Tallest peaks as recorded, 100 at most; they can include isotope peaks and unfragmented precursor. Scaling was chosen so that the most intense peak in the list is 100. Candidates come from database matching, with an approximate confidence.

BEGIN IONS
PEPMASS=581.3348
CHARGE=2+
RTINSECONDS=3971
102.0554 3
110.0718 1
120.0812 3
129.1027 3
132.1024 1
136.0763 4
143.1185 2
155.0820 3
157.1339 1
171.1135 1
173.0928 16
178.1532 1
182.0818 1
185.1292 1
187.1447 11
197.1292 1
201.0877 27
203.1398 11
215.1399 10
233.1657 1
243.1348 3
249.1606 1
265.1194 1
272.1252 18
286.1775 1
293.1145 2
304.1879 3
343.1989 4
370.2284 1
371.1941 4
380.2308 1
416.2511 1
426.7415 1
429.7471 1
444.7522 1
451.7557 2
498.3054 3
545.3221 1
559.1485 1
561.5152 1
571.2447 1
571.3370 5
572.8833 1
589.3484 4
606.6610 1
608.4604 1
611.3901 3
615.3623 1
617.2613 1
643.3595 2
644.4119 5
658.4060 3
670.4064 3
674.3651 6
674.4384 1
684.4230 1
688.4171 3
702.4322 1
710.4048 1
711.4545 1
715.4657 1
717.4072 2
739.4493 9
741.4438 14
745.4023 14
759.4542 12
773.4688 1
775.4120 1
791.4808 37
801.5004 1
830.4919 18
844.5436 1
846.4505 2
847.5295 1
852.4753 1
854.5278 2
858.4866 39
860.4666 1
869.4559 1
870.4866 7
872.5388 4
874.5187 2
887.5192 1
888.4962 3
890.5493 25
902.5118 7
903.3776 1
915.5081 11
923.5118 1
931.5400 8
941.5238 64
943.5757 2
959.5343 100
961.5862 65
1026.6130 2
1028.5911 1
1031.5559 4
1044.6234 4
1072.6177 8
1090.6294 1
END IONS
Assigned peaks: y2 +IA at 203.1398, y3 +T at 304.1879, y6 +RAI at 644.4119, y7 +F at 791.4808, y8 +V at 890.5493, y9 +A at 961.5862, y10 +E at 1090.6294, b2 +AE at 201.0877, b3 +A at 272.1252, b4 +V at 371.1941, b6 +FR at 674.3651, b7 +A at 745.4023, b8 +I at 858.4866, b8++ at 429.7471, b9 +T at 959.5343, b10 +I at 1072.6177, y2-H2O at 185.1292, y3-H2O at 286.1775, y7-H2O at 773.4688, y8-H2O at 872.5388, y9-H2O at 943.5757, b9-H2O at 941.5238, a2 at 173.0928, a4 at 343.1989, a7 at 717.4072, a8 at 830.4919, a9 at 931.5400, a10 at 1044.6234, int AV-CO at 143.1185, int AV at 171.1135, int IT-CO at 187.1447, int IT-H2O at 197.1292, int IT at 215.1399, imm E at 102.0554, imm F at 120.0812
Putative IDs:
1) AEAVFRAITIA | 99%
Chemical formula: C53H88N14O15 | Calculated mass: 1160.6554 Da | Precursor error: -0.3 ppm | Share of listed intensity explained: 77% | Cleavages seen: 10 of 10 | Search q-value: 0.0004 | Precursor neutral mass: 1160.655 Da

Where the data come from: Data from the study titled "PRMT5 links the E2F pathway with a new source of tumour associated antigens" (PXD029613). Sample species: Homo sapiens. Digestion protocol: none (no protease). The mass spectrometer used for acquisition was Orbitrap Fusion Lumos.